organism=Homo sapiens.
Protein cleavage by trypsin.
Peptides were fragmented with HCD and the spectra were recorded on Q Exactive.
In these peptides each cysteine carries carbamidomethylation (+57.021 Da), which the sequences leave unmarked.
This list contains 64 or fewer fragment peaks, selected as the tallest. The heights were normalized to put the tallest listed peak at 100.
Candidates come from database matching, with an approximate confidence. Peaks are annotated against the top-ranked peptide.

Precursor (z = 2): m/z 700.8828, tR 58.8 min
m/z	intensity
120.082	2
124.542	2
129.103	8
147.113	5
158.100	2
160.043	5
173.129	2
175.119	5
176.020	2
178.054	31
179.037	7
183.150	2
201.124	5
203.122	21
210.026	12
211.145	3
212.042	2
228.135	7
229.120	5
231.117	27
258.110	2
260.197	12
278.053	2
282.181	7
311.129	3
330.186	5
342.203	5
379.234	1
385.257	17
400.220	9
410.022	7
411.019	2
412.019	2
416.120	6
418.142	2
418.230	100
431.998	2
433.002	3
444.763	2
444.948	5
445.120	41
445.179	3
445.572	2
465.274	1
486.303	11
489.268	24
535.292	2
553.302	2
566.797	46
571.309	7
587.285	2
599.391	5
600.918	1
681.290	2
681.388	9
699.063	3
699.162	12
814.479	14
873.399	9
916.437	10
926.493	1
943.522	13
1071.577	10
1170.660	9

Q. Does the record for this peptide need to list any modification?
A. No, nothing to report.

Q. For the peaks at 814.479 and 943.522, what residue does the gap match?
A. Taking the difference yields 129.043, in agreement with glutamate (E), residue mass 129.043.

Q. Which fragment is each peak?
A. 175.12 y1; 385.26 y3; 486.30 y4; 599.39 y5; 814.48 y7; 943.52 y8; 1071.58 y9; 1170.66 y10; 231.12 b2; 330.19 b3; 587.29 b5; 926.49 y8-NH3; 203.12 a2

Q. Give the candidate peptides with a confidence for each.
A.
  MVVQESQLTPLR: secure, 99%

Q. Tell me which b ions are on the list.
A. b2, b3 and b5.

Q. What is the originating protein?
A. FRAS1-related extracellular matrix protein 2 (FREM2, Q5SZK8), residues 711 to 722.

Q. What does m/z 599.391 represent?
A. Peak at m/z 599.391, assigned y5: the last 5 residues (LTPLR), charge 1+.